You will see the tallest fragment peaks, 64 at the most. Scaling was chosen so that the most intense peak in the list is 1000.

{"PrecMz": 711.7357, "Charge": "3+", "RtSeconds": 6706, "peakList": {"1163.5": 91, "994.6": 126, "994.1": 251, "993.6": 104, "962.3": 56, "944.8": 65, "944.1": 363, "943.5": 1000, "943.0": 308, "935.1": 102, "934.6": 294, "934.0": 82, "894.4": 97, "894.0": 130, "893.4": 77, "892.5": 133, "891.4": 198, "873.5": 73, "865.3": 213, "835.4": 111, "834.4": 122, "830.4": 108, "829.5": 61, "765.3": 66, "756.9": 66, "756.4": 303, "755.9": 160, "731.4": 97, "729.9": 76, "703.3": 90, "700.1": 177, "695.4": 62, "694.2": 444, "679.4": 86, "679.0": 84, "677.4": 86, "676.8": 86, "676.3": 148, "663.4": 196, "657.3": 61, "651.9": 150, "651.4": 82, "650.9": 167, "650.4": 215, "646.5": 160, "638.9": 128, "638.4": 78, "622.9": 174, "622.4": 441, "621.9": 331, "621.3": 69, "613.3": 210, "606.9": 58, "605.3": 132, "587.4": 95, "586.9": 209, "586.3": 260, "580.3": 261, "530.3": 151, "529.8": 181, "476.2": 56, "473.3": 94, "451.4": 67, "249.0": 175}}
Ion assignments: 943.5 is b17++, 622.4 is b9++, 650.4 is b10++, 865.3 is b15++, 891.4 is y10, 249.0 is y2, 676.3 is y7, 892.5 is y10 isotope, 605.3 is y6, 894.0 is b16++, 834.4 is y9, 993.6 is b18++, 679.0 is b11++, 729.9 is b12++, 873.5 is y10-H2O, 765.3 is b13++, 476.2 is y5, 962.3 is y11
Possible peptides:
1. [+304.2071]-TVDLLVLLAGGTAEAGVTE: 0.90
Mods: a TMTpro tag on the N-terminus
Monoisotopic mass: 2132.1901 Da
Matched intensity: 33%
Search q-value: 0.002
Protein: Phenylalanine--tRNA ligase beta subunit (pheT, A0ABY3WN90)
Precursor neutral mass: 2132.185 Da
Termini: one end was not made by the enzyme
Order not shown by the fragments: T1-L8

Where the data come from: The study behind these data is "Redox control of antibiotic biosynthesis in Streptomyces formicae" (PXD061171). The material is from Streptomyces formicae. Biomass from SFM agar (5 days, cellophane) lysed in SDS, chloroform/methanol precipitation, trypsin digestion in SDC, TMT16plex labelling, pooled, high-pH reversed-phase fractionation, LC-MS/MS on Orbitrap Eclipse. Recorded for this sample: material: whole-cell biomass; medium: SFM agar; time: 5 days growth. Peptides were produced with trypsin as the protease. For these measurements the instrument was Orbitrap Eclipse and fragmentation was done by CID. Fragment masses are of low resolution, good to about 0.5 m/z.